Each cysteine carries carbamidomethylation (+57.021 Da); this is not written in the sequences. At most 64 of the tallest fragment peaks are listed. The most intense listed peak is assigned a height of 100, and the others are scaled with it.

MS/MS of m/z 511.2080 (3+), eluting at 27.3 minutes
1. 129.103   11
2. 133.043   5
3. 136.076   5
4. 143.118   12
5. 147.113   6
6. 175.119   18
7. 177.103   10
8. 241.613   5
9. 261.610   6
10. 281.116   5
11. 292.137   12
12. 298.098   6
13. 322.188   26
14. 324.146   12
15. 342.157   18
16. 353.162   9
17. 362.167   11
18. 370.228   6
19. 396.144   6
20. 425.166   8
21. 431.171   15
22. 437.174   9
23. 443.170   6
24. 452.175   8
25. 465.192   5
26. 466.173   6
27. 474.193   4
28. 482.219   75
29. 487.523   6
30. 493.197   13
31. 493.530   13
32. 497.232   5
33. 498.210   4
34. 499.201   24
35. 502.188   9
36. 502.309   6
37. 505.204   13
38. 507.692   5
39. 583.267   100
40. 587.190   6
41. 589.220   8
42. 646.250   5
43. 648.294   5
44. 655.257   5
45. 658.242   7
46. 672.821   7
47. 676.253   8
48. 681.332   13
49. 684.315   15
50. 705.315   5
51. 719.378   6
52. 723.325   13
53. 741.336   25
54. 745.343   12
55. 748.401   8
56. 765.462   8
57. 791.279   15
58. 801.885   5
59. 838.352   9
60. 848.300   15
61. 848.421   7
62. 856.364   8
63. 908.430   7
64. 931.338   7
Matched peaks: imm(C(cam)) at 133.043, y_1 at 175.119, a_2 at 177.103, y_3++ at 241.613, y_4++ at 292.137, internal-HC at 298.098, y_2 at 322.188, b_3-H2O at 324.146, b_3 at 342.157, y_6-H2O++ at 362.167, b_7++ at 396.144, y_3-NH3 at 465.192, b_9-H2O++ at 466.173, a_4 at 474.193, y_3 at 482.219, b_4 at 502.188, precursor-H2O+++ at 505.204, y_4 at 583.267, b_5 at 589.220, y_11-H2O++ at 655.257, b_6-H2O at 658.242, b_6 at 676.253, y_5 at 684.315, y_6-H2O at 723.325, y_6 at 741.336, b_7 at 791.279, y_7-H2O at 838.352, b_8 at 848.300, y_7 at 856.364, b_9-H2O at 931.338
ID: GFHCSSDGTTCFR
Confidence: 99%
Molecular formula: C62H90N20O22S2; Monoisotopic mass: 1530.5980 Da; Error: +2.7 ppm; Matched intensity: 63%; Backbone bonds with an ion: 10 of 12; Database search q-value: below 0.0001; Taxon: Cricetulus griseus; Precursor neutral mass: 1530.602 Da

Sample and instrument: Sample source (organism): Cricetulus griseus. The proteins underwent trypsin digestion. Spectra were recorded on Orbitrap Eclipse using HCD fragmentation.